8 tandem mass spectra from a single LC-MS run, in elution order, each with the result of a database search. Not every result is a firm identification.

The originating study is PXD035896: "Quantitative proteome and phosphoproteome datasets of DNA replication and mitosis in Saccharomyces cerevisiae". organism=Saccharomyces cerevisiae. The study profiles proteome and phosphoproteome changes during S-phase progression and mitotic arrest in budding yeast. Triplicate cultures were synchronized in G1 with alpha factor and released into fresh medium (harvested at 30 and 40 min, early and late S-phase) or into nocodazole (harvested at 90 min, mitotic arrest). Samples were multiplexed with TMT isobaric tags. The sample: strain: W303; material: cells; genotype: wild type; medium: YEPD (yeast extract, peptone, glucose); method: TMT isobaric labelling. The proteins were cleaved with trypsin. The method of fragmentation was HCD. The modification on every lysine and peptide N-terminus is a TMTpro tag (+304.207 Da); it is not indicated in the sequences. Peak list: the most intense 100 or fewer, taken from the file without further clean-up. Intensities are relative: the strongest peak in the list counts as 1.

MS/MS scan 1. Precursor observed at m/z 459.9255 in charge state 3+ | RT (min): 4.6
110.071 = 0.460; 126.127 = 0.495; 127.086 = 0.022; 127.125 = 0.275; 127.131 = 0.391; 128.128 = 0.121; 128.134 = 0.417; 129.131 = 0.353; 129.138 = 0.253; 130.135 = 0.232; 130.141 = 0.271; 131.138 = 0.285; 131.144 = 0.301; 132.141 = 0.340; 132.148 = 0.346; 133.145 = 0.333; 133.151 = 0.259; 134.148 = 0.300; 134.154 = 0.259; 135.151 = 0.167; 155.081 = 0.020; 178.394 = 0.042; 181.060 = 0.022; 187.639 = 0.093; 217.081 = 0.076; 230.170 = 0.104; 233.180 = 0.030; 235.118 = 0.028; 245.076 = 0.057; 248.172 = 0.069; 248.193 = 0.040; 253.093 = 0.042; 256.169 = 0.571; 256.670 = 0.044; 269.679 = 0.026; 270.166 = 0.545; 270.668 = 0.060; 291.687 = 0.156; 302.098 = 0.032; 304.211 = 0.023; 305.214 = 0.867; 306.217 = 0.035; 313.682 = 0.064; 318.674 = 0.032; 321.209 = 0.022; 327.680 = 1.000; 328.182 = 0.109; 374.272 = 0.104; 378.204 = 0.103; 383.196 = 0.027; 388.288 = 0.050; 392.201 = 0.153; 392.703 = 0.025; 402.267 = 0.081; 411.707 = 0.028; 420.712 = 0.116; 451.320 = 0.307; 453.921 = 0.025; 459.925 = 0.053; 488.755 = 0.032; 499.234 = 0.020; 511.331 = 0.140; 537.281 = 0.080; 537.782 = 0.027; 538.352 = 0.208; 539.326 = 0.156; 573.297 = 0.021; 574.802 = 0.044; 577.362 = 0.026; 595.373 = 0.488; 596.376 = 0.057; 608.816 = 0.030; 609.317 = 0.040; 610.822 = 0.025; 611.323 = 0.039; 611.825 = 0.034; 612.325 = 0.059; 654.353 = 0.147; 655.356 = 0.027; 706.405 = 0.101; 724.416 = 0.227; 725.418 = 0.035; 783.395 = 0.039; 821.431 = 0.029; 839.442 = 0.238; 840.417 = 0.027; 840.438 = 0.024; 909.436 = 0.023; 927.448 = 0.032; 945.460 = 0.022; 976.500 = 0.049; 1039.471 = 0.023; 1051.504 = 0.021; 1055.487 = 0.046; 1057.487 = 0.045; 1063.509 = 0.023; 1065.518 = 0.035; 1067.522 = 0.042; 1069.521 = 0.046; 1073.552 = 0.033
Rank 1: PHDEGSK
Reliability: 99%
Also possible: n/a
PTMs: only the fixed ones
Bond coverage: 6 of 6
Interpreted peaks:
ion	m/z
y1	451.32
y2	538.35
y2²⁺	269.68
y3	595.37
y4	724.42
y5	839.44
y6	976.50
y6²⁺	488.76
b1	402.27
b2	539.33
b2²⁺	270.17
b3	654.35
b3²⁺	327.68
b4	783.40
b4²⁺	392.20
b5	840.42
b5²⁺	420.71
b6	927.45
y3-H2O	577.36
y4-H2O	706.41
y5-H2O	821.43
b3-H2O²⁺	318.67
b4-H2O²⁺	383.20
b5-H2O²⁺	411.71
b6-H2O	909.44
a1	374.27
a2	511.33
p-H2O³⁺	453.92
p³⁺	459.93
int(DE-CO)	217.08
int(DE)	245.08
int(HD)	253.09
int(DEG)	302.10
imm. H	110.07
cleaved tag	305.21
reporter	126.13
reporter	127.13
reporter	127.13
reporter	128.13
reporter	128.13
reporter	129.13
reporter	129.14
reporter	130.14
reporter	130.14
reporter	131.14
reporter	131.14
reporter	132.14
reporter	132.15
reporter	133.15
reporter	133.15
reporter	134.15
reporter	134.15
reporter	135.15
b2²⁺ isotope	270.67
cleaved tag isotope	306.22
b3²⁺ isotope	328.18
b4²⁺ isotope	392.70
y3 isotope	596.38
b3 isotope	655.36
y4 isotope	725.42
y5 isotope	840.44

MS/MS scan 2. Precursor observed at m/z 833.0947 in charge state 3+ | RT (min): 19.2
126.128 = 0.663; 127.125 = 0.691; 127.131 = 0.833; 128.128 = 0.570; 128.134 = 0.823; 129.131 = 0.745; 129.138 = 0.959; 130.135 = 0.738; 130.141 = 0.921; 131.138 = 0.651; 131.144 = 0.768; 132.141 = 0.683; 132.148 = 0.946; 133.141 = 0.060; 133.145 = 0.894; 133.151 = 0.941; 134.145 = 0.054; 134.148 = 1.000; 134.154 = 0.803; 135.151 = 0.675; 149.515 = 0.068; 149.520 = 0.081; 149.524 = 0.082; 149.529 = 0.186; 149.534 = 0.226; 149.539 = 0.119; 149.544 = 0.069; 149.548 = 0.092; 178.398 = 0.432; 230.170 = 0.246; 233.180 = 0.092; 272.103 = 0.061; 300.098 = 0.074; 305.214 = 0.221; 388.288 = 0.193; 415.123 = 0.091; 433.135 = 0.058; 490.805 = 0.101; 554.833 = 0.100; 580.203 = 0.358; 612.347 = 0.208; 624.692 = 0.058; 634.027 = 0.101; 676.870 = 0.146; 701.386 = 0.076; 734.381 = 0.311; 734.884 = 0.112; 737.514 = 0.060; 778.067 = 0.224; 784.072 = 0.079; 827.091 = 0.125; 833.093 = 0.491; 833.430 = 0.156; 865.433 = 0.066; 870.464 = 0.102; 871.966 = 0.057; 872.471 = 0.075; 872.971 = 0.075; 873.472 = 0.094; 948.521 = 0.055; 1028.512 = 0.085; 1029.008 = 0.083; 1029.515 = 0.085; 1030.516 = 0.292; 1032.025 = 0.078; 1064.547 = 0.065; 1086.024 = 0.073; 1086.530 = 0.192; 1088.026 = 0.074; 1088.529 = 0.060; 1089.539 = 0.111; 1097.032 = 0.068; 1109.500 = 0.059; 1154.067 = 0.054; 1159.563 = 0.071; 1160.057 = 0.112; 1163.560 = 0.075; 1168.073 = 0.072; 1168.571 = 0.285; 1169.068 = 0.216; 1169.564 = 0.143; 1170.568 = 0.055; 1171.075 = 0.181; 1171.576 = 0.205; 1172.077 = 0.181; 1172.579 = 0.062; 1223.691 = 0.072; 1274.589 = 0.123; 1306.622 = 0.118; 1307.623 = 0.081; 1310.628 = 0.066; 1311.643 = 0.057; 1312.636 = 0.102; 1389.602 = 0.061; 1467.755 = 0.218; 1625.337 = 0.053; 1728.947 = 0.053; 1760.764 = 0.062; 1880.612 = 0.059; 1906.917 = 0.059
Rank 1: KNEQDEDKW[Oxidation]DDF
Reliability: 70%
Also possible: n/a
Interpreted peaks:
ion	m/z
y5	1030.52
y7	1274.59
y8	1389.60
y11	1760.76
b1	737.51
b3²⁺	490.81
b4²⁺	554.83
b5	1223.69
b5²⁺	612.35
b6²⁺	676.87
b7	1467.76
b7²⁺	734.38
y4-H2O	580.20
p-H2O³⁺	827.09
p³⁺	833.09
int(W[Oxidation]DD)	433.14
int(DKW[Oxidation]D)	865.43
cleaved tag	305.21
reporter	126.13
reporter	127.13
reporter	127.13
reporter	128.13
reporter	128.13
reporter	129.13
reporter	129.14
reporter	130.14
reporter	130.14
reporter	131.14
reporter	131.14
reporter	132.14
reporter	132.15
reporter	133.14
reporter	133.15
reporter	133.15
reporter	134.15
reporter	134.15
reporter	134.15
reporter	135.15
b7²⁺ isotope	734.88
p³⁺ isotope	833.43

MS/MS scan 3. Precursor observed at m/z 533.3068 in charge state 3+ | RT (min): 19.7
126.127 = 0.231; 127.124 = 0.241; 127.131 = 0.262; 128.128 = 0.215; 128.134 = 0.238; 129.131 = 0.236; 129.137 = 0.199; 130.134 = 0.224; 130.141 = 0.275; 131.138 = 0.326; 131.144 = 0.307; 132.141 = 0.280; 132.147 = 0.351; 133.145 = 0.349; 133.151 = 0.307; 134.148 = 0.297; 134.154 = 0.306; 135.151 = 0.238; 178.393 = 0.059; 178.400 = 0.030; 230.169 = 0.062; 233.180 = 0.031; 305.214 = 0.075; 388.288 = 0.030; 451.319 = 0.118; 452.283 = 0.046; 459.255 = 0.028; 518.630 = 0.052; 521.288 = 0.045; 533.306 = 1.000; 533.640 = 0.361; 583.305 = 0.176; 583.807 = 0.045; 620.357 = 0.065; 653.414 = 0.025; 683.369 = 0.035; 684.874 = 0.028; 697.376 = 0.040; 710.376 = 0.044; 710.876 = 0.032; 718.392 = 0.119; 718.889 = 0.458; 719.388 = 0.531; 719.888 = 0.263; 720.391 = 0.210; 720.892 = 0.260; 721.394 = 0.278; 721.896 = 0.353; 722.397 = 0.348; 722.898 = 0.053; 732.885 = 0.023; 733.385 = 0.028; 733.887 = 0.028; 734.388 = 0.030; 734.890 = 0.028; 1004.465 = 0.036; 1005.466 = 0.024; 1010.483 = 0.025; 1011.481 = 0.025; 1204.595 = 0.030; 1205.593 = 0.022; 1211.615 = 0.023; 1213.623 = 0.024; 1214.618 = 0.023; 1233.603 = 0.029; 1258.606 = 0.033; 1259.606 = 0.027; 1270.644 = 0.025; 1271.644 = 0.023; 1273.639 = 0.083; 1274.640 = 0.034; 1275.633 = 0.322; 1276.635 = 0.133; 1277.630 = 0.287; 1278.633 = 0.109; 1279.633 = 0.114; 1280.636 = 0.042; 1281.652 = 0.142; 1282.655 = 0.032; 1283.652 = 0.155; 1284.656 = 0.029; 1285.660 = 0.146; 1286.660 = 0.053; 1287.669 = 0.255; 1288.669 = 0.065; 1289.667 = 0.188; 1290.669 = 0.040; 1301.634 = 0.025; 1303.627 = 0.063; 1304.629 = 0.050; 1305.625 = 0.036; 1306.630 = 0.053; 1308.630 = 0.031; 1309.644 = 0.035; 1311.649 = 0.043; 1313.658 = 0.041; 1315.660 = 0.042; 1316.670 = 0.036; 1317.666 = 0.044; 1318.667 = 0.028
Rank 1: FIQTETTK with a sodium ion in place of a proton (+21.982 Da); the site is not settled
Reliability: 40%
Also possible: n/a
Interpreted peaks:
ion	m/z
y1	451.32
y3	653.41
b1	452.28
p³⁺	533.31
cleaved tag	305.21
reporter	126.13
reporter	127.12
reporter	127.13
reporter	128.13
reporter	128.13
reporter	129.13
reporter	129.14
reporter	130.13
reporter	130.14
reporter	131.14
reporter	131.14
reporter	132.14
reporter	132.15
reporter	133.15
reporter	133.15
reporter	134.15
reporter	134.15
reporter	135.15
p³⁺ isotope	533.64

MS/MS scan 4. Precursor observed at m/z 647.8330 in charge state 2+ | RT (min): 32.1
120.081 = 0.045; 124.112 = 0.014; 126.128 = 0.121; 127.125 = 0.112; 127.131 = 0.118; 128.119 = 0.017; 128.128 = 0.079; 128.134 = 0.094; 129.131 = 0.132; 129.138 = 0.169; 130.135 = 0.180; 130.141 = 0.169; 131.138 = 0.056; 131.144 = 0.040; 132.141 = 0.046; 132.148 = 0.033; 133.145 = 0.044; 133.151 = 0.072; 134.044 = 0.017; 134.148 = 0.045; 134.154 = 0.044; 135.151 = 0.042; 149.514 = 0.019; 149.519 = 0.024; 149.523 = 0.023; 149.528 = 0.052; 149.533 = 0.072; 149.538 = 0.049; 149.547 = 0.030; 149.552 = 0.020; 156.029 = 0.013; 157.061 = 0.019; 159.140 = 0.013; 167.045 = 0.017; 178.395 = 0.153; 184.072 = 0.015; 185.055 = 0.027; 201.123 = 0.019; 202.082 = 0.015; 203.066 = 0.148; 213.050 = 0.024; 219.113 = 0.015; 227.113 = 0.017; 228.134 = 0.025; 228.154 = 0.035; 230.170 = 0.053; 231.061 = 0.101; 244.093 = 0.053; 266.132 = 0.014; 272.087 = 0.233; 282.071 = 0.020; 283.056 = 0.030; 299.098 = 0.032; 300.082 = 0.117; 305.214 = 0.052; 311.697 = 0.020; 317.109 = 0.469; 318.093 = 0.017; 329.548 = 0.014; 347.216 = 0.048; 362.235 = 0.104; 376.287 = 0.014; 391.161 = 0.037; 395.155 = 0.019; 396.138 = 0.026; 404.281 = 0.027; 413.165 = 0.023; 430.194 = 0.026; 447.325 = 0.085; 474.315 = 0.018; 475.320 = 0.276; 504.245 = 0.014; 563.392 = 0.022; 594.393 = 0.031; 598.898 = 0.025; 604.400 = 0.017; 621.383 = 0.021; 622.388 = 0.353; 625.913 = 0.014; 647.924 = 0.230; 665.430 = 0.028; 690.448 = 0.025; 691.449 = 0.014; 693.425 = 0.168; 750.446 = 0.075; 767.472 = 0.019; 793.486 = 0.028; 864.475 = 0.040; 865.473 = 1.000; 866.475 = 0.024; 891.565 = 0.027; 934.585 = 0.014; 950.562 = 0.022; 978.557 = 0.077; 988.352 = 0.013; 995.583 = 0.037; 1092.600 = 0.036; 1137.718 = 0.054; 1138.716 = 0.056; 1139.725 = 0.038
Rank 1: GIFAGDINS[Dehydrated]D
Reliability: 65%
Also possible: GIFAGDINSD[Dehydrated], probability 25%
Positional isomers that this scan does not fully resolve.
Interpreted peaks (first sequence):
ion	m/z
y2	203.07
y3	317.11
y4	430.19
b1	362.24
b2	475.32
b3	622.39
b4	693.43
b5	750.45
b6	865.47
b7	978.56
b8	1092.60
y2-H2O	185.06
y3-H2O	299.10
y3-NH3	300.08
y4-NH3	413.17
a2	447.33
a3	594.39
a4	665.43
a7	950.56
int(NS[Dehydrated])	184.07
int(FA)	219.11
int(IN)	228.13
int(AGD)	244.09
int(FAGD)	391.16
imm. F	120.08
cleaved tag	305.21
reporter	126.13
reporter	127.13
reporter	127.13
reporter	128.13
reporter	128.13
reporter	129.13
reporter	129.14
reporter	130.14
reporter	130.14
reporter	131.14
reporter	131.14
reporter	132.14
reporter	132.15
reporter	133.15
reporter	133.15
reporter	134.15
reporter	134.15
reporter	135.15
b6 isotope	866.48

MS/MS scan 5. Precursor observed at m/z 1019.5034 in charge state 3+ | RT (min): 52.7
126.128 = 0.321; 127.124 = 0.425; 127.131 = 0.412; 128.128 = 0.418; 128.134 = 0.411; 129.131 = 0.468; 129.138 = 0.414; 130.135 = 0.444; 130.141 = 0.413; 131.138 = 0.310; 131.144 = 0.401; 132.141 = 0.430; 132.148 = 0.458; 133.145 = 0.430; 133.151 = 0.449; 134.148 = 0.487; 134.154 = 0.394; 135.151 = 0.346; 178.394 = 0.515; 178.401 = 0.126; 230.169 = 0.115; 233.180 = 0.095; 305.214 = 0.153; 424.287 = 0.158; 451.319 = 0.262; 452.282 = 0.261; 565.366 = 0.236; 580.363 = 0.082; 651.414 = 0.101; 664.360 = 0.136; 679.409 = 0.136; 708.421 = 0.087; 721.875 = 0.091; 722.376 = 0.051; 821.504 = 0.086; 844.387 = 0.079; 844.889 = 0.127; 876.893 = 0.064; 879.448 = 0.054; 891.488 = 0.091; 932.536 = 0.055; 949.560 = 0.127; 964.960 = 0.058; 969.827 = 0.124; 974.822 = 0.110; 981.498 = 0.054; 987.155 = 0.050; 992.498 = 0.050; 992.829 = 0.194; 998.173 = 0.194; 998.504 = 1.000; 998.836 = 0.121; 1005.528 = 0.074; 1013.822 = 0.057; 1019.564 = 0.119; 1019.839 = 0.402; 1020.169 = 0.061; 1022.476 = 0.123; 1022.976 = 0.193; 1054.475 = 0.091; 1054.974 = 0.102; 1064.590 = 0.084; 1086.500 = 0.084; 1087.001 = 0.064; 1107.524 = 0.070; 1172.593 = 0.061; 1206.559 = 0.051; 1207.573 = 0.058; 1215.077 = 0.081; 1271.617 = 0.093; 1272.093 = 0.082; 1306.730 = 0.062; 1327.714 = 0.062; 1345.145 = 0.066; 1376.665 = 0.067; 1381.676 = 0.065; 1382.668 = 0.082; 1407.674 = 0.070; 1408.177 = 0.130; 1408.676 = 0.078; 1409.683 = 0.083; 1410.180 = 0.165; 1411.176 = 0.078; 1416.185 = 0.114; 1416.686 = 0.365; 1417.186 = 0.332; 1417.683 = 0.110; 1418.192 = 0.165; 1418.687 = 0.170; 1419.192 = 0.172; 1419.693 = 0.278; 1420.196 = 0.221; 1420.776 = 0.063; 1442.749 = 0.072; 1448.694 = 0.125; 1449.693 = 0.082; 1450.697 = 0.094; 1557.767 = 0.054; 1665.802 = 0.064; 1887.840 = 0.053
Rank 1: FLNM[Oxidation]ENETTVDDLQDQLQEK with a sodium ion in place of a proton (+21.982 Da) (unlocalised)
Reliability: 90%
Also possible: n/a
Interpreted peaks:
ion	m/z
y1	451.32
y2	580.36
y3	708.42
y4	821.50
y5	949.56
y8	1327.71
y8²⁺	664.36
y9	1442.75
y9²⁺	721.88
y10	1557.77
y12²⁺	879.45
b1	452.28
b2	565.37
b3	679.41
y5-NH3	932.54
y16-NH3²⁺	1107.52
b5-CH4SO	891.49
b6-CH4SO	1005.53
b9-H2O	1382.67
a1	424.29
a3	651.41
p-CH4SO³⁺	998.17
p-NH3³⁺	1013.82
cleaved tag	305.21
reporter	126.13
reporter	127.12
reporter	127.13
reporter	128.13
reporter	128.13
reporter	129.13
reporter	129.14
reporter	130.14
reporter	130.14
reporter	131.14
reporter	131.14
reporter	132.14
reporter	132.15
reporter	133.15
reporter	133.15
reporter	134.15
reporter	134.15
reporter	135.15
y9²⁺ isotope	722.38

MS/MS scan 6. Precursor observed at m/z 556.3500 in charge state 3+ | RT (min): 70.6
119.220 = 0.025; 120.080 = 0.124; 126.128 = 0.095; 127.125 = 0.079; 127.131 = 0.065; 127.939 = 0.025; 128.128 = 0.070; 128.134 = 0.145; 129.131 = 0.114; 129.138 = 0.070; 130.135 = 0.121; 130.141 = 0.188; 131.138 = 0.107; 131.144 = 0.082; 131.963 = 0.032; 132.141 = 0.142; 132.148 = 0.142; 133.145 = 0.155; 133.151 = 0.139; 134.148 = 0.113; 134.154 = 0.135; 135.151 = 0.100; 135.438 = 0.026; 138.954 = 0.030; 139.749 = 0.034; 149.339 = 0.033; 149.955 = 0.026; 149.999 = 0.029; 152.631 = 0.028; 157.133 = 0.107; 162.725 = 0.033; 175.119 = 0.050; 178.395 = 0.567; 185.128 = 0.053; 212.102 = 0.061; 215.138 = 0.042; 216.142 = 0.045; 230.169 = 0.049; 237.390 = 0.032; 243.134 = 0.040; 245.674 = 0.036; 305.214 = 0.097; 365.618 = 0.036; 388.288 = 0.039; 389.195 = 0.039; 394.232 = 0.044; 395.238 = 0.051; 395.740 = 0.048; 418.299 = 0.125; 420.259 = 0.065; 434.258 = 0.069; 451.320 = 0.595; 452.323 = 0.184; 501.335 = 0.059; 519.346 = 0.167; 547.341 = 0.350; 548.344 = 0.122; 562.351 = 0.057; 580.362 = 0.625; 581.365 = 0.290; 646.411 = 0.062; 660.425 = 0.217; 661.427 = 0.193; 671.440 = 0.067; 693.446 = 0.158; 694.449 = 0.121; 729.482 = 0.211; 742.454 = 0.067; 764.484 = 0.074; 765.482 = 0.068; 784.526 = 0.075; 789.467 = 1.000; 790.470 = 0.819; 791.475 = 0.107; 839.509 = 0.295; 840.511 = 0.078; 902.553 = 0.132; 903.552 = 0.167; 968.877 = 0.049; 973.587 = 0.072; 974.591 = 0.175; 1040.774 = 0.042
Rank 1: ELLELALEK as its M+1 isotope
Reliability: 99%
Also possible: n/a
PTMs: only the fixed ones
Bond coverage: 8 of 8
Interpreted peaks:
ion	m/z
y1	451.32
y2	580.36
y3	693.45
y4	764.48
b1	434.26
b2	547.34
b3	660.43
b4	789.47
b5	902.55
b6	973.59
y2-H2O	562.35
a2	519.35
int(LA-CO)	157.13
int(LA)	185.13
int(LE-CO)	215.14
int(LE)	243.13
cleaved tag	305.21
reporter	126.13
reporter	127.13
reporter	127.13
reporter	128.13
reporter	128.13
reporter	129.13
reporter	129.14
reporter	130.14
reporter	130.14
reporter	131.14
reporter	131.14
reporter	132.14
reporter	132.15
reporter	133.15
reporter	133.15
reporter	134.15
reporter	134.15
reporter	135.15
y1 isotope	452.32
b2 isotope	548.34
y2 isotope	581.37
b3 isotope	661.43
y3 isotope	694.45
y4 isotope	765.48
b4 isotope	790.47
b4 2nd isotope	791.48
b5 isotope	903.55
b6 isotope	974.59

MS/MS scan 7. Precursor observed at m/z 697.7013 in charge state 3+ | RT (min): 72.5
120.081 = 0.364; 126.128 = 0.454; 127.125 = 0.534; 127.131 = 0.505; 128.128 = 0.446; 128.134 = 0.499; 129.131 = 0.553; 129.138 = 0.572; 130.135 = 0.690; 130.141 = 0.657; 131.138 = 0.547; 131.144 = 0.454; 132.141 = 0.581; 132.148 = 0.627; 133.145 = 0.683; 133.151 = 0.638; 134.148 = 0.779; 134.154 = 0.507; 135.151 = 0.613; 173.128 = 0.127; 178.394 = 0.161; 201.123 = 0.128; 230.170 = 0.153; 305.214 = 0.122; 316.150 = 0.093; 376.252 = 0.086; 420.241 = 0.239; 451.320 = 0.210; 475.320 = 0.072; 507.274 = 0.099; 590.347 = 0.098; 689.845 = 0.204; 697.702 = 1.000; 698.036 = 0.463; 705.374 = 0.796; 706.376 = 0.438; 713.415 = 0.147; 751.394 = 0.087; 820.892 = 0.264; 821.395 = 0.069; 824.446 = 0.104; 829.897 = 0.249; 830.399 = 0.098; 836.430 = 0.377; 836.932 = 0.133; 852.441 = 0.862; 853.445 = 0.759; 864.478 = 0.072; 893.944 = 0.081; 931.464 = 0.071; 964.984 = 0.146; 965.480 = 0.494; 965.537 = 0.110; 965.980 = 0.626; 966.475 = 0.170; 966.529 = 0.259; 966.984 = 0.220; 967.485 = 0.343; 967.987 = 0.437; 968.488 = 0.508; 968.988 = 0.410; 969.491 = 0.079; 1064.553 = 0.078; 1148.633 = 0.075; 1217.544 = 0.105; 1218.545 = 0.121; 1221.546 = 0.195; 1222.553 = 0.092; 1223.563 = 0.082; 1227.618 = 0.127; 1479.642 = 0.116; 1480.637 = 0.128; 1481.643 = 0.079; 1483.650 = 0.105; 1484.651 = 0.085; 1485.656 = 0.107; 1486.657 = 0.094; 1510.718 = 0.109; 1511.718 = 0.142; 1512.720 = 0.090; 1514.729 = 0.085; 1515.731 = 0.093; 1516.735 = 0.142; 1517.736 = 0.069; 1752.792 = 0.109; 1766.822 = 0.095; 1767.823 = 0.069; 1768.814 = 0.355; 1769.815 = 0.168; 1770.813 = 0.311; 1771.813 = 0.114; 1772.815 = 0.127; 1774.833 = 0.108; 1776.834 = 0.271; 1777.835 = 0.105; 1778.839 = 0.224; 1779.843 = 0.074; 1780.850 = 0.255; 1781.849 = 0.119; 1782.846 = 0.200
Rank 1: DSPFIYLTDFDK, carrying a sodium ion in place of a proton (+21.982 Da) at an undetermined site
Reliability: 90%
Also possible: n/a
Interpreted peaks:
ion	m/z
y1	451.32
y3	713.42
y6	1064.55
y7	1227.62
y11²⁺	836.43
b1	420.24
b2	507.27
b4	751.39
b5	864.48
p³⁺	697.70
imm. F	120.08
cleaved tag	305.21
reporter	126.13
reporter	127.13
reporter	127.13
reporter	128.13
reporter	128.13
reporter	129.13
reporter	129.14
reporter	130.14
reporter	130.14
reporter	131.14
reporter	131.14
reporter	132.14
reporter	132.15
reporter	133.15
reporter	133.15
reporter	134.15
reporter	134.15
reporter	135.15
p³⁺ isotope	698.04
y11²⁺ isotope	836.93

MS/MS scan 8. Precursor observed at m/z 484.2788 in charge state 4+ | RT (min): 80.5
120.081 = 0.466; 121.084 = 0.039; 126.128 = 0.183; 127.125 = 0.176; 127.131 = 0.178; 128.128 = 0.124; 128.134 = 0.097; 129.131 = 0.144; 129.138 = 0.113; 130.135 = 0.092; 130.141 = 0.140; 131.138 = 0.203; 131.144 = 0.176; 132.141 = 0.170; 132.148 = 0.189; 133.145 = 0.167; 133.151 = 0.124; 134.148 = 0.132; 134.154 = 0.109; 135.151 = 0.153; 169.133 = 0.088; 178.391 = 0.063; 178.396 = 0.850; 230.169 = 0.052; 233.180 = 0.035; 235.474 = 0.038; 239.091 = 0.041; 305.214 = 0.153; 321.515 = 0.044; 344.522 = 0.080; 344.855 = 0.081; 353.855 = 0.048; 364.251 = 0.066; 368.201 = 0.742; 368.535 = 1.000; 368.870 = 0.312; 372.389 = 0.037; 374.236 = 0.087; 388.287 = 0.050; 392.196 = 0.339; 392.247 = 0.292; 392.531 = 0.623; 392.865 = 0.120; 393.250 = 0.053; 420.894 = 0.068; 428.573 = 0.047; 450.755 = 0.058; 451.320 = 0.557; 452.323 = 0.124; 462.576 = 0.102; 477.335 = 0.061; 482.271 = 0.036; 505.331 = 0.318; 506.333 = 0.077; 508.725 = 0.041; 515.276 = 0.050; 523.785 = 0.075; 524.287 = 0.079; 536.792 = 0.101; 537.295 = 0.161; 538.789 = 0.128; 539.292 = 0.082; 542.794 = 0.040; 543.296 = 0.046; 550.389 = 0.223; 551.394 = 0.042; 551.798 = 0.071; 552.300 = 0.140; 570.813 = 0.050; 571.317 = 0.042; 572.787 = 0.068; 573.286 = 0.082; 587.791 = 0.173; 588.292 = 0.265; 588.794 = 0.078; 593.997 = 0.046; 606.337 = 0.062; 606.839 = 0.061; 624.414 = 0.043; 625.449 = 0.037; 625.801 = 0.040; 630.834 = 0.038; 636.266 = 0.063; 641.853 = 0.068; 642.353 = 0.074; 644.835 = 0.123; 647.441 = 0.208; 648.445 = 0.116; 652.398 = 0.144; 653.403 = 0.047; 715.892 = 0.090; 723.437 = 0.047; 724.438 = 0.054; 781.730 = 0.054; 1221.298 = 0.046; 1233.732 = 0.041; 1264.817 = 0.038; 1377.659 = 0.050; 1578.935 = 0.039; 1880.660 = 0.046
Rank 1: SLFAALNDLPVK, carrying a calcium ion in place of two protons (+37.947 Da) at an undetermined site
Reliability: 90%
Also possible: n/a
Interpreted peaks:
ion	m/z
y1	451.32
y2	550.39
y3	647.44
y7²⁺	570.81
y8²⁺	606.34
y9²⁺	641.85
b1	392.25
b2	505.33
b3	652.40
b4	723.44
a1	364.25
a2	477.34
imm. F	120.08
cleaved tag	305.21
reporter	126.13
reporter	127.13
reporter	127.13
reporter	128.13
reporter	128.13
reporter	129.13
reporter	129.14
reporter	130.14
reporter	130.14
reporter	131.14
reporter	131.14
reporter	132.14
reporter	132.15
reporter	133.15
reporter	133.15
reporter	134.15
reporter	134.15
reporter	135.15
imm. F isotope	121.08
b1 isotope	393.25
y1 isotope	452.32
b2 isotope	506.33
y2 isotope	551.39
y7²⁺ isotope	571.32
y8²⁺ isotope	606.84
y9²⁺ isotope	642.35
y3 isotope	648.45
b3 isotope	653.40